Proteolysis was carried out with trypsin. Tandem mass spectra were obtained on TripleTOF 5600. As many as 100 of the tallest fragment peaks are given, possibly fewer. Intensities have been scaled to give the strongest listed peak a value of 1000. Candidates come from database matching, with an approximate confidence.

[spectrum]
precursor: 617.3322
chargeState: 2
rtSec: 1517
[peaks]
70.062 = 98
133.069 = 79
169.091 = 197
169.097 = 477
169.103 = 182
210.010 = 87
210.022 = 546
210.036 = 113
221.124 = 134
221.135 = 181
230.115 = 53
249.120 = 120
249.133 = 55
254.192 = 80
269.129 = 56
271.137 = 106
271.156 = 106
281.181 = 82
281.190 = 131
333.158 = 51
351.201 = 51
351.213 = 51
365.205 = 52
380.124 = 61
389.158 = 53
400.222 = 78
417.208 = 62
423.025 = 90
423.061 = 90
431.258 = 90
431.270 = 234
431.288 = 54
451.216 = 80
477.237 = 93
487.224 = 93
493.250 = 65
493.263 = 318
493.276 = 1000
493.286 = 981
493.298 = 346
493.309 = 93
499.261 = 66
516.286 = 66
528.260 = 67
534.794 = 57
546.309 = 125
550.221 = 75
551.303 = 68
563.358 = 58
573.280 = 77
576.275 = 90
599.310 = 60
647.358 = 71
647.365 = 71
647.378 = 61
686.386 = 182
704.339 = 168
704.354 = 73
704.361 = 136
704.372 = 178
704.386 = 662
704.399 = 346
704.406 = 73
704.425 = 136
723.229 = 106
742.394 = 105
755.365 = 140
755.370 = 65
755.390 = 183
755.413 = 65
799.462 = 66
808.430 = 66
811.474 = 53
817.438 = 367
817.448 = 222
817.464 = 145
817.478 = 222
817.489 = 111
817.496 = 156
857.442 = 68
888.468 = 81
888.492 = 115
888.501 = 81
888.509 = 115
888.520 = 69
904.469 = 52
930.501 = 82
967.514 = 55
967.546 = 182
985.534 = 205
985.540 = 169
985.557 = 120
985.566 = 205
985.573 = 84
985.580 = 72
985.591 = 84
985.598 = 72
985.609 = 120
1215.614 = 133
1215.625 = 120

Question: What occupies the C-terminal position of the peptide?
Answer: Lysine, written K.

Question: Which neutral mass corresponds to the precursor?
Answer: 1232.650 Da; that is (m/z − 1.00728) times 2.

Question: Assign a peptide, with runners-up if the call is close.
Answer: FTPAIGTDGRAK 99%

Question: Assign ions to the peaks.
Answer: 493.276 (y10++), 431.270 (y4), 817.448 (y8), 967.546 (y10-H2O), 704.372 (y7), 985.540 (y10), 546.309 (y5), 249.120 (b2), 888.492 (y9), 400.222 (y8-H2O++), 647.358 (y6), 417.208 (b4), 534.794 (y11-H2O++)

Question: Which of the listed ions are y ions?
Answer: y4, y5, y6, y7, y8, y9 and y10.

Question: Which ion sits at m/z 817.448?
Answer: For m/z 817.448, the assignment is y8: the last 8 residues (IGTDGRAK), charge 1+.

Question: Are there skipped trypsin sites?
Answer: It contains 1, located after R10.